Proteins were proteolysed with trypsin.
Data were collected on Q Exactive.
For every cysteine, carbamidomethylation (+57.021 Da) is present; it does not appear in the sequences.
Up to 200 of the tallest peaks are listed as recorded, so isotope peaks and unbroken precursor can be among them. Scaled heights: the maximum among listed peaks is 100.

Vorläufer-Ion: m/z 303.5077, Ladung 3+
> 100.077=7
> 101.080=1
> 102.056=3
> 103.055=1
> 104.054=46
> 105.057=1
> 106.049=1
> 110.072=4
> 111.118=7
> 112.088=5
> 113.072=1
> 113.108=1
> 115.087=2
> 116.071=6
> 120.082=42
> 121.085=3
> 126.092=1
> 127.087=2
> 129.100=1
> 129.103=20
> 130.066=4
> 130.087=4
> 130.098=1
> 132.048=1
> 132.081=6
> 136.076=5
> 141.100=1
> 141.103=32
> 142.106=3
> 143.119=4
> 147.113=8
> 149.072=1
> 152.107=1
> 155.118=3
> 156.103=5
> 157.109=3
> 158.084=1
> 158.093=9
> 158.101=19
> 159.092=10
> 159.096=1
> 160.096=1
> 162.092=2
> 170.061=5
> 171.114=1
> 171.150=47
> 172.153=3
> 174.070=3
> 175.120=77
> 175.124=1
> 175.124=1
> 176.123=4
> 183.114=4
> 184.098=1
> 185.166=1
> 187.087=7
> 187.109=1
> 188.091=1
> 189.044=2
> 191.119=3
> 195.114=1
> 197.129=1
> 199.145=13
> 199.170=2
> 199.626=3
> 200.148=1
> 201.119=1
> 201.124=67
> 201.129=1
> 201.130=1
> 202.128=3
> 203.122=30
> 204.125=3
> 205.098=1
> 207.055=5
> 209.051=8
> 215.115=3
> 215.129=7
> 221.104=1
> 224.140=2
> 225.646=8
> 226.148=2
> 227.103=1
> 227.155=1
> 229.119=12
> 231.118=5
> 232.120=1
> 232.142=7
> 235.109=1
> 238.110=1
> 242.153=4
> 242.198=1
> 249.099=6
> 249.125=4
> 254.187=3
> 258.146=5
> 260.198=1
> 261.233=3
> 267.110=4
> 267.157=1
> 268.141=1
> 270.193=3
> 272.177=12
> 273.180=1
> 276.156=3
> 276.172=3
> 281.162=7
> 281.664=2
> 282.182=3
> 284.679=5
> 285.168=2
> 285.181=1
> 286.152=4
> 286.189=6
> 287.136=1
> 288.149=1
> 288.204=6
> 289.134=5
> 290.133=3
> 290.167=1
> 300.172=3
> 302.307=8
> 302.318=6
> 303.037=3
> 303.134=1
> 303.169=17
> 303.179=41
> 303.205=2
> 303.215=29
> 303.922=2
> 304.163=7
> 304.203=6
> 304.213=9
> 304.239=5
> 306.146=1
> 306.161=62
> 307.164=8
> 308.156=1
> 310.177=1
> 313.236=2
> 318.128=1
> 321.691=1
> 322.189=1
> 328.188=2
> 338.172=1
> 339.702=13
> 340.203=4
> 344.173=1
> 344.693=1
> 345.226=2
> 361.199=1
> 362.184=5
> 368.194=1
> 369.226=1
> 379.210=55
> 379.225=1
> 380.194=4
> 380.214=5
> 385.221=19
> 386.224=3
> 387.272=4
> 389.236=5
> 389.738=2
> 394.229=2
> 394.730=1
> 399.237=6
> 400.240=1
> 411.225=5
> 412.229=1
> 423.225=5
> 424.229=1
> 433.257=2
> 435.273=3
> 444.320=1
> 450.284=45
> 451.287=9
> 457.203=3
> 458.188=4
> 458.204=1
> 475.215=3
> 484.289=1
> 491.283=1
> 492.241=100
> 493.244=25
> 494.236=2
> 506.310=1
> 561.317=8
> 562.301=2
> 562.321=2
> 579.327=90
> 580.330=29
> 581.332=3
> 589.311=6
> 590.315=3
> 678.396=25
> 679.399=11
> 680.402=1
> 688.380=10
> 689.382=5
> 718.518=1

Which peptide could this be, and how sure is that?
1) MVVEFKR - near certain

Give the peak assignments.
175.120 y1 +R; 450.284 y3 +FK; 225.646 y3²⁺; 579.327 y4 +E; 290.167 y4²⁺; 678.396 y5 +V; 339.702 y5²⁺; 389.236 y6²⁺ +V; 231.118 b2 +MV; 157.109 y1-H2O; 158.093 y1-NH3; 286.189 y2-NH3; 433.257 y3-NH3; 561.317 y4-H2O; 562.301 y4-NH3; 281.162 y4-H2O²⁺; 203.122 a2; 310.177 internal-VVE-H2O; 328.188 internal-VVE; 102.056 E immonium; 104.054 M immonium; 112.088 R-NH3 immonium; 120.082 F immonium; 105.057 M immonium M+1; 121.085 F immonium M+1; 159.096 y1-NH3 M+1; 176.123 y1 M+1; 204.125 a2 M+1; 226.148 y3²⁺ M+1; 232.120 b2 M+1; 281.664 y4-H2O²⁺ M+1; 340.203 y5²⁺ M+1; 389.738 y6²⁺ M+1; 451.287 y3 M+1; 562.321 y4-H2O M+1; 580.330 y4 M+1; 581.332 y4 M+2; 679.399 y5 M+1; 680.402 y5 M+2